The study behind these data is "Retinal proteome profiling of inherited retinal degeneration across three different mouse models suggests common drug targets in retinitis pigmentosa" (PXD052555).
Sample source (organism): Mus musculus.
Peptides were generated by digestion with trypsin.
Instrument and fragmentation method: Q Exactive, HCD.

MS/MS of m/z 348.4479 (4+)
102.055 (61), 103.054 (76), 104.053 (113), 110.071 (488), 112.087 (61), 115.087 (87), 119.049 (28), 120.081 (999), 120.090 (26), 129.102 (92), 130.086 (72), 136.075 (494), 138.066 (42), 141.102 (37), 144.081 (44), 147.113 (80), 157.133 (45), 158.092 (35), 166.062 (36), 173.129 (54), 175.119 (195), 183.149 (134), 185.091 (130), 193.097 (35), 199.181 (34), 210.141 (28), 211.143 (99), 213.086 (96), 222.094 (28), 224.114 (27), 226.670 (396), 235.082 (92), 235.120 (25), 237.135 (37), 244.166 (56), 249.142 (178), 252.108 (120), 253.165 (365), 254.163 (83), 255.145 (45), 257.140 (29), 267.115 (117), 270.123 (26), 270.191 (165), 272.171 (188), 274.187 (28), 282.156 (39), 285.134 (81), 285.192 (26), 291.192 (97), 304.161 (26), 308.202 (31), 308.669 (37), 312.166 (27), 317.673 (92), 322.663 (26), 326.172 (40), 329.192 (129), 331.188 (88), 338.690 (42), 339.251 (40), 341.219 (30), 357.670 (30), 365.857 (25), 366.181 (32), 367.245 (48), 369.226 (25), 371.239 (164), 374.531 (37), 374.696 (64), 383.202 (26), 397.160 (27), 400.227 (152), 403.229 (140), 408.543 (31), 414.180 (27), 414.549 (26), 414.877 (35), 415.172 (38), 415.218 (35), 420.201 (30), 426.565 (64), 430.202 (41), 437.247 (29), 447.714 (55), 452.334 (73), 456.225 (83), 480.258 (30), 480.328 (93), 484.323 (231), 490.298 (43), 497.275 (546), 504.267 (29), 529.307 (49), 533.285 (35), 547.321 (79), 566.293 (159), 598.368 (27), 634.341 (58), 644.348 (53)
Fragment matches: y5 at 497.28, imm Y at 136.08, imm H at 110.07, b2-NH3 at 253.17, y1 at 175.12, y2 at 272.17, y5++ at 249.14, b2 at 270.19, y4 at 400.23, internal PL-CO at 183.15, y3 at 329.19, internal NH at 252.11, internal PL at 211.14, b4 at 480.33, y6++ at 317.67, b8+++ at 331.19, y8++ at 456.23, a4 at 452.33, y7++ at 374.70, y11+++ at 426.57, imm R-NH3 at 112.09, y6 at 634.34, y8-NH3++ at 447.71, b3 at 367.25, y2-NH3 at 255.15, a3 at 339.25, internal YNH at 415.17, y10+++ at 374.53, y1-NH3 at 158.09, y7-NH3++ at 366.18, y5-NH3 at 480.26, internal NH-CO at 224.11, y3-NH3 at 312.17, y4-NH3 at 383.20, internal HP at 235.12
Matches:
#1 LRPLYNHPAGPR | confident
Chemical formula: C63H99N21O15
Matched intensity: 47%
Backbone bonds with an ion: 11 of 11
Species: Mus musculus
Neutral mass: 1389.762 Da